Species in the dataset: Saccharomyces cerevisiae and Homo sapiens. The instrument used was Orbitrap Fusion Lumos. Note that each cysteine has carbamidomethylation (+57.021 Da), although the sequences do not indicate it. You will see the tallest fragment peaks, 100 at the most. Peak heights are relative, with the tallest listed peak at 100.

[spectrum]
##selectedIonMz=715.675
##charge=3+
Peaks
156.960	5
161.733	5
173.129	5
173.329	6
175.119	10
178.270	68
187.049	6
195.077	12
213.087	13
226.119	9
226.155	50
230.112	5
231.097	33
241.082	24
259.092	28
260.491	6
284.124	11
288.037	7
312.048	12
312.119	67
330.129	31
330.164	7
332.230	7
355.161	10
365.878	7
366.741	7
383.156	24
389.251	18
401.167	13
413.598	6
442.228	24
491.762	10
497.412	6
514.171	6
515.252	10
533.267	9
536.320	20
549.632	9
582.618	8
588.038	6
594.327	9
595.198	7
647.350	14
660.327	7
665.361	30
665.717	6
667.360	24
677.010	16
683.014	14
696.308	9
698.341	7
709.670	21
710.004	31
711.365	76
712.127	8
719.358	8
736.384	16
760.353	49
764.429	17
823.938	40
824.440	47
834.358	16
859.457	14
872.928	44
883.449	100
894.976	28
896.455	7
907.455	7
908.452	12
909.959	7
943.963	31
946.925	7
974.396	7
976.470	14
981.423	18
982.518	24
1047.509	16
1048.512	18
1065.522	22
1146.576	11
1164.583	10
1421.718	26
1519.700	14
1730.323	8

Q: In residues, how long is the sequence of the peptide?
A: The peptide has 20 residues.

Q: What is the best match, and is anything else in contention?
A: EEAAPKPPSSAVFS[+79.9663]MFGGKK
Assignment confidence: 0.99
Not ruled out: none

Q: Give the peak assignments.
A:
mz,ion
226.155,PK internal
231.097,a_2
241.082,b_2-H2O
259.092,b_2
312.119,b_3-H2O
330.129,b_3
332.230,y_3
383.156,b_4-H2O
389.251,y_4
401.167,b_4
442.228,y_8-H3PO4 2+
491.762,y_9-H3PO4 2+
533.267,b_11 2+
536.320,y_5
594.327,PKPPSS internal
667.360,y_6
683.014,p-H3PO4 3+
709.670,p-H2O 3+
710.004,p-NH3 3+
711.365,y_14-H3PO4 2+
736.384,y_7-H3PO4
760.353,y_14 2+
823.938,y_16-H3PO4 2+
824.440,y_16-H3PO4 2+ M+1
834.358,y_7
859.457,y_17-H3PO4 2+
872.928,y_16 2+
883.449,y_8-H3PO4
894.976,y_18-H3PO4 2+
907.455,b_9
908.452,y_17 2+
943.963,y_18 2+
976.470,b_10-H2O
981.423,y_8
982.518,y_9-H3PO4
1047.509,b_11-H2O
1048.512,b_11-H2O M+1
1065.522,b_11
1146.576,b_12-H2O
1164.583,b_12
1421.718,y_14-H3PO4
1519.700,y_14